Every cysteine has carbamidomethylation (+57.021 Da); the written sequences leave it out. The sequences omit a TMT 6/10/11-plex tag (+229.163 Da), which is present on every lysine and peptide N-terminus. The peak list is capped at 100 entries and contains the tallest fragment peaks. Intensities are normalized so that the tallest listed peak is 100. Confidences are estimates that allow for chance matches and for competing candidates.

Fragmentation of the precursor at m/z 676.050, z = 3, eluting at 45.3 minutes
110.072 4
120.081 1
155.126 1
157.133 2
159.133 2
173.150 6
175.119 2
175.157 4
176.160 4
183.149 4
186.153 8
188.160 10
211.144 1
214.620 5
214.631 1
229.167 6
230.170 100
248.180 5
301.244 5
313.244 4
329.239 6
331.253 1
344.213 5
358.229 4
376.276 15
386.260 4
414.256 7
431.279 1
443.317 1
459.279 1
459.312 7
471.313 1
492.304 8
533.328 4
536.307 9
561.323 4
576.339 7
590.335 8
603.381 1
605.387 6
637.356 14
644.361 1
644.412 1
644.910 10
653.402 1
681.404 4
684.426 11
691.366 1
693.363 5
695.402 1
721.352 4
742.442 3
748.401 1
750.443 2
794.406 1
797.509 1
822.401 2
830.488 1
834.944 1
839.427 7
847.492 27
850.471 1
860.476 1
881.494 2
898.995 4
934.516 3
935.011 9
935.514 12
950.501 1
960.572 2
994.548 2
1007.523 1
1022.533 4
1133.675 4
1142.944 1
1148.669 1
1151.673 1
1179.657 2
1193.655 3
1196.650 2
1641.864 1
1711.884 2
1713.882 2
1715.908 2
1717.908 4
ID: PSFCTKPITCK
Match probability: 0.90
Mods: only the fixed ones
Molecular formula: C82[13C]12H155N18[15N]3O23S2
Calculated monoisotopic mass: 2025.1360 Da
Share of listed intensity explained: 49%
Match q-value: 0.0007
Species: Mus musculus
Observed mass: 2025.128 Da
Interpreted peaks: y1 = 376.276; y2 = 536.307; y3 = 637.356; y4 = 750.443; y5 = 847.492; y7²⁺ = 653.402; y10²⁺ = 850.471; b2 = 414.256; b3 = 561.323; b4 = 721.352; b5 = 822.401; b6 = 1179.657; b6²⁺ = 590.335; b8²⁺ = 695.402; a2 = 386.260; a3 = 533.328; a4 = 693.363; a5 = 794.406; a6 = 1151.673; F immonium = 120.081; whole tag = 230.170

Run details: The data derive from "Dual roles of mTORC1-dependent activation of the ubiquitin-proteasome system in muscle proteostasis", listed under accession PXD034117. The sample was obtained from Mus musculus. The sample: material: skeletal muscle. For digestion, trypsin was used. Instrument of acquisition: Q Exactive HF.